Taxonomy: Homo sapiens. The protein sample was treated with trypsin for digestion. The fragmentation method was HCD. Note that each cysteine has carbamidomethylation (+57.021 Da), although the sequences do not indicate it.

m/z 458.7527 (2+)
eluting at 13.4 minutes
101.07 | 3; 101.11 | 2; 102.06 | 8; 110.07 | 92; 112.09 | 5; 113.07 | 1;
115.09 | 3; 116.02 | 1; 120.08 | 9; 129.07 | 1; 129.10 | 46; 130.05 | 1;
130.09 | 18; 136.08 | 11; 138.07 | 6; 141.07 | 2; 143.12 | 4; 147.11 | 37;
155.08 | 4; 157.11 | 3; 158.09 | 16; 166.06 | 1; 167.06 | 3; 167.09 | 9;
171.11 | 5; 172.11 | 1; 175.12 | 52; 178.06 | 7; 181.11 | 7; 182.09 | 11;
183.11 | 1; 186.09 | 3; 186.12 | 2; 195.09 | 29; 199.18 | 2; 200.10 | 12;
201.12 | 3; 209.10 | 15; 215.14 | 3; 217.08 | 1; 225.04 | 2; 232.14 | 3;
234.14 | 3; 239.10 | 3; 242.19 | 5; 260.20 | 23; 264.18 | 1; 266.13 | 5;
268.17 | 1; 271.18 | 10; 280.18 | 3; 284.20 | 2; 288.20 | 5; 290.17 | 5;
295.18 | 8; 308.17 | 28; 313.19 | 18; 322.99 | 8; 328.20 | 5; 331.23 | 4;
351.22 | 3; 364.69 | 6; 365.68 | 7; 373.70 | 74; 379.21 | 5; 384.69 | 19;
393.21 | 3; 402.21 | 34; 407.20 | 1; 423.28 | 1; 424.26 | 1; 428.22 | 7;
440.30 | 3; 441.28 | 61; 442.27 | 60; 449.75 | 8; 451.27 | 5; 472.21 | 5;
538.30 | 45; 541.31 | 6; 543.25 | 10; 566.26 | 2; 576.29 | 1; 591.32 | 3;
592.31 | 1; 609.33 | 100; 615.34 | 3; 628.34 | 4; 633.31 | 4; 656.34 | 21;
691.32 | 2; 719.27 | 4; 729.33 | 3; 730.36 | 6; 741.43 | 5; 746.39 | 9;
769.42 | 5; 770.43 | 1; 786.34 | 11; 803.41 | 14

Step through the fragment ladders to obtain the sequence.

The precursor ion at m/z 458.7527 carries charge 2+, so its neutral mass is 915.491 Da.

Here is the y series, read from the C-terminus and starting from water plus a proton (19.018):
y1 175.12: +156.10 = R
y2 288.20: +113.08 = L/I
y3 451.27: +163.07 = Y
y4 538.30: +87.03 = S
y5 609.33: +71.03 = A
y6 746.39: +137.06 = H
y7 803.41: +57.02 = G
Last y ion to whole peptide (MH+): 113.09 = L/I

b ladder, read from the N-terminal end, beginning with a proton (1.007):
b2 171.11: +170.10 = a gap, perhaps A + V, or G + L/I
b3 308.17: +137.06 = H
b4 379.21: +71.04 = A

LGHASYLR matches; calculated mass 915.493 Da. Note that the steps do not separate L from I.

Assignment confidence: 99%
Peaks accounted for: {"110.07": "imm(H)", "112.09": "imm(R-NH3)", "136.08": "imm(Y)", "143.12": "a2", "157.11": "y1-H2O", "158.09": "y1-NH3", "167.09": "internal-GH-CO", "171.11": "b2", "175.12": "y1", "181.11": "internal-HA-CO", "195.09": "internal-GH", "209.10": "internal-HA", "266.13": "internal-GHA", "271.18": "y2-NH3", "280.18": "a3", "288.20": "y2", "308.17": "b3", "351.22": "a4", "364.69": "y6-H2O(2+)", "373.70": "y6(2+)", "379.21": "b4", "393.21": "y7-H2O(2+)", "402.21": "y7(2+)", "449.75": "precursor-H2O(2+)", "451.27": "y3", "538.30": "y4", "591.32": "y5-H2O", "592.31": "y5-NH3", "609.33": "y5", "746.39": "y6", "803.41": "y7"}